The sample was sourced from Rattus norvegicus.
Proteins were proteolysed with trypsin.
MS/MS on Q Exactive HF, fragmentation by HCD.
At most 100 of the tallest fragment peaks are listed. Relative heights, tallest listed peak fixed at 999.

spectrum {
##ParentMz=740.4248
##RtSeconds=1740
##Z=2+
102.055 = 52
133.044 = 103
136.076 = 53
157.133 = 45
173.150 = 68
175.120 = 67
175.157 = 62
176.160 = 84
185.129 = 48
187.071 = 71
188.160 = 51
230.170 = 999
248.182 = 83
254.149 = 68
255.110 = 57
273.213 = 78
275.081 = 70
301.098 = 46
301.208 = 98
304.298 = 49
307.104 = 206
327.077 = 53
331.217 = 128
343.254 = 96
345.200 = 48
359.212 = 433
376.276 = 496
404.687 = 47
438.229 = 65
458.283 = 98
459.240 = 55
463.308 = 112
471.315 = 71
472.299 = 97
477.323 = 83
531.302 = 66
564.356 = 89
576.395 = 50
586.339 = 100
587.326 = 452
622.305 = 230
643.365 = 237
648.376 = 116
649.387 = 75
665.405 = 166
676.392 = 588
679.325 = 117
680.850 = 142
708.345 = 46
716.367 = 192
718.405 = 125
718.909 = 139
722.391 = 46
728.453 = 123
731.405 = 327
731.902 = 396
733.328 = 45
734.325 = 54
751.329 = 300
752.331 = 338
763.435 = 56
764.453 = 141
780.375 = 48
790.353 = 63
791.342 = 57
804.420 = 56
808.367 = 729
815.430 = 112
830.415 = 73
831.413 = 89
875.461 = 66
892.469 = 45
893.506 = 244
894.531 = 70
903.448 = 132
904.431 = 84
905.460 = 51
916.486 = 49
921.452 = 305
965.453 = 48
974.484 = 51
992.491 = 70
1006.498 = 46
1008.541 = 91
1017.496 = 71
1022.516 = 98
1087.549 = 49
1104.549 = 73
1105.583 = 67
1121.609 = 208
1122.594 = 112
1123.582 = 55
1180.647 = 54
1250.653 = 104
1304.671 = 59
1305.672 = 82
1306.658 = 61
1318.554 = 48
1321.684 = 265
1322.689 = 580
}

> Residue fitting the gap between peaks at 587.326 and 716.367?
A gap of 129.041 fits glutamate (E), residue mass 129.043.

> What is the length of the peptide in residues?
It contains 9 residues.

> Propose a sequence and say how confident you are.
[TMT6plex]-ELDEVTSTK[TMT6plex], probability 0.90

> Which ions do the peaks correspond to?
376.28 -> y1, 477.32 -> y2, 564.36 -> y3, 665.41 -> y4, 893.51 -> y6, 1008.54 -> y7, 1121.61 -> y8, 359.21 -> b1, 472.30 -> b2, 587.33 -> b3, 716.37 -> b4, 815.43 -> b5, 916.49 -> b6, 1104.55 -> b8, 648.38 -> y4-NH3, 331.22 -> a1, 731.41 -> precursor-H2O 2+, 731.90 -> precursor-NH3 2+, 102.06 -> Imm-E, 230.17 -> whole tag
Another precursor seems to contribute: [TMT6plex]-EVEENWSK[TMT6plex] (2+), giving 458.28 -> b2, 463.31 -> y2, 649.39 -> y3, 763.44 -> y4, 830.42 -> b5, 892.47 -> y5